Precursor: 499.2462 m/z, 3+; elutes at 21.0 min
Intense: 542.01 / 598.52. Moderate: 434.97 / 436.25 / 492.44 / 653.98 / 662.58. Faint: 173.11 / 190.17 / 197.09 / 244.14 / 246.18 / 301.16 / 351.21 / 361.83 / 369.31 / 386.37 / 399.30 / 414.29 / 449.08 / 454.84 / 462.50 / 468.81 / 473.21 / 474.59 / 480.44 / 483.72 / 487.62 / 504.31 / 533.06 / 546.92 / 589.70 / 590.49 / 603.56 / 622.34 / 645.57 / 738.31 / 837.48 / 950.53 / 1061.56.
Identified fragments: 246.18 (y2), 434.97 (y7++), 492.44 (y8++), 542.01 (y9++), 598.52 (y10++), 662.58 (y11++), 480.44 (y12+++), 173.11 (b2), 301.16 (b3)
Best hit: GDQIVDAHREEAR, probability 0.99
Modified residues: none
Chemical formula: C60H98N22O23
Calculated monoisotopic mass: 1494.7175 Da
Precursor mass error: -0.5 ppm
Intensity explained: 63%
Bond coverage: 7 of 12
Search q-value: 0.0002
Observed mass: 1494.717 Da
Order not shown by the fragments: A7-E11, A12-R13

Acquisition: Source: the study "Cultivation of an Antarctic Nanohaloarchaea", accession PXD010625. Recorded for this sample: run type: fraction series; organism: Candidatus Nanohaloarchaeum antarcticus with Halorubrum lacusprofundi (enrichment co-culture); material: cells (whole cell protein extract); extract: SDS-PAGE gel slice, in-gel trypsin digest; fraction: gel slice 95-175 kDa. The proteins underwent trypsin digestion. These spectra were measured on Orbitrap Fusion Lumos. The fragment scans are low resolution (about ±0.5 m/z).